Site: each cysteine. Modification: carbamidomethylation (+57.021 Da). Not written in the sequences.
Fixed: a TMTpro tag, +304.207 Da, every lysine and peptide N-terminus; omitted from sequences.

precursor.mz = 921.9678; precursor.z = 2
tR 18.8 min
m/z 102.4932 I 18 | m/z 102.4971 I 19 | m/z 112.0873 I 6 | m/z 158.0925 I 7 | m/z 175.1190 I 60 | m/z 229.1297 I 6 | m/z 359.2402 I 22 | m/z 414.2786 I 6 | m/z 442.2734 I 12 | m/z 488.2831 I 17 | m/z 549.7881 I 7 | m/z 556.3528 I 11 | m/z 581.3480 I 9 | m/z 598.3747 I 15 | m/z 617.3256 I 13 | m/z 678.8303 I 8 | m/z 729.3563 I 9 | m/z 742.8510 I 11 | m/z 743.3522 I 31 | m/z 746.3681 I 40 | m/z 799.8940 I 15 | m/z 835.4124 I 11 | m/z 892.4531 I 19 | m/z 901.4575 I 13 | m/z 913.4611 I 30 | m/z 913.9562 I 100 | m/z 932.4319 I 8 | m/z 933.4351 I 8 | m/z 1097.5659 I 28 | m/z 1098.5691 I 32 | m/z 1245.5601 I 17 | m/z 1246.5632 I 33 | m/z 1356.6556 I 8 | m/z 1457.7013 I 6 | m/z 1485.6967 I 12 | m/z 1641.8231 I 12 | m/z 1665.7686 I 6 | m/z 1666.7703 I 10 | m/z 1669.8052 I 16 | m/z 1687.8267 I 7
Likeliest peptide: HRPSEADEEELAR
Chance of being right: 0.99
Mods: only the fixed ones | Chemical formula: C70[13C]7H124N22[15N]2O28 | Calculated monoisotopic mass: 1841.9192 Da | Intensity explained: 48% | Cleavages seen: 8 of 12 | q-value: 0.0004 | Source protein: AP-3 complex subunit delta-1 (AP3D1, O14617) | Position in protein: 655-667 | Species: Homo sapiens | Stretches of unproven order: P3-E5, A6-D7, L11-A12
Marked peaks: y1 175.1190, y3 359.2402, y4 488.2831, y5 617.3256, y6 746.3681, y8 932.4319, y11 1245.5601, b1 442.2734, b2 598.3747, b7 1097.5659, b10++ 742.8510, y1-NH3 158.0925, y2-NH3 229.1297, b2-NH3 581.3480, a1 414.2786, precursor-NH3++ 913.4611, imm R-NH3 112.0873, y8 isotope 933.4351, b7 isotope 1098.5691

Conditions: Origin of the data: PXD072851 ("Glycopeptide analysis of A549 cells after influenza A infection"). Experimental condition: organism: Homo sapiens; influenza A virus; strain: A549; material: cells; fraction: F13. Protein cleavage by trypsin. Fragmentation mode: HCD.